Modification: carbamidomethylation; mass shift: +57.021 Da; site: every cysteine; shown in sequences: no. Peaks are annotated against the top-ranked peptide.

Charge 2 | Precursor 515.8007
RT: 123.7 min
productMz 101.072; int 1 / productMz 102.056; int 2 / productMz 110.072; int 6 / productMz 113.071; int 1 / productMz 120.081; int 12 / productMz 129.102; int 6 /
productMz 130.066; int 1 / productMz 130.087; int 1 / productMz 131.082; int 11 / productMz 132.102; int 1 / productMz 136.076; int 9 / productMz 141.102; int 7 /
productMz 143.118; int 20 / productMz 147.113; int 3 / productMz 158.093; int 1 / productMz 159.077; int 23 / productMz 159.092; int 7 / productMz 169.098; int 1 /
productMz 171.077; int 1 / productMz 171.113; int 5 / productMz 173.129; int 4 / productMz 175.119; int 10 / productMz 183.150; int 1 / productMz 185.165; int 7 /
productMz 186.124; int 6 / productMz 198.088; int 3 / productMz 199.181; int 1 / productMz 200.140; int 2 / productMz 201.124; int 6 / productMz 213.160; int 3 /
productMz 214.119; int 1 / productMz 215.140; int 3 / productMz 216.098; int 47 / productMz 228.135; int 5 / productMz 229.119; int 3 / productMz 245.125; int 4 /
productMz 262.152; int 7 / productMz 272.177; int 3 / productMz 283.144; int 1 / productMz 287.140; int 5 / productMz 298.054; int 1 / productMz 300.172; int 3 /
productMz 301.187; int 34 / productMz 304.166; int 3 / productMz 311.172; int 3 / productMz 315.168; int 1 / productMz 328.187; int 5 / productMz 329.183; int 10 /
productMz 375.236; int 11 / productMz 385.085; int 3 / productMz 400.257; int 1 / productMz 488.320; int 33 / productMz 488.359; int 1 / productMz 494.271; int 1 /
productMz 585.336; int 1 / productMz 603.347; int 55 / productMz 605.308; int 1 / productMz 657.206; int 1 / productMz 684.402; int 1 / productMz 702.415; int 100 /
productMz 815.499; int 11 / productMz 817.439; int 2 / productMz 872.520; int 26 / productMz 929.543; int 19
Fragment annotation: y1 +R = 175.119; y2 +S = 262.152; y3 +L = 375.236; y4 +L = 488.320; y5 +D = 603.347; y6 +V = 702.415; y7 +I = 815.499; y8 +G = 872.520; y9 +G = 929.543; b2 +TG = 159.077; b3 +G = 216.098; b4 +I = 329.183; y1-NH3 = 158.093; y2-NH3 = 245.125; y5-H2O = 585.336; y6-H2O = 684.402; b3-H2O = 198.088; b4-H2O = 311.172; a2 = 131.082; a4 = 301.187; int. GI-CO = 143.118; int. GI = 171.113; int. LS-CO = 173.129; int. IV-CO = 185.165; int. LS = 201.124; int. IV = 213.160; int. GGI = 228.135; int. DL = 229.119; int. IVD = 328.187
Sequence: TGGIVDLLSR
Reliability: high
Other candidates: none in contention
Modifications: none | Monoisotopic mass: 1029.5819 Da | Intensity explained: 82% | Bond coverage: 9 of 9 | Protein's organism: Homo sapiens | Observed mass: 1029.587 Da | Residues the ladder does not order: none

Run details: Source species: Homo sapiens. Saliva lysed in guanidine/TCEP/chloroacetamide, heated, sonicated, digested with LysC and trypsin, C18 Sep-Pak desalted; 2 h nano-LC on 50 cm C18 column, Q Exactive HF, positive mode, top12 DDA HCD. The sample: material: stimulated saliva; extract: LysC and trypsin digest; method: nano-LC C18 reversed phase, Q Exactive HF, top12 DDA HCD. Fragmentation mode: HCD.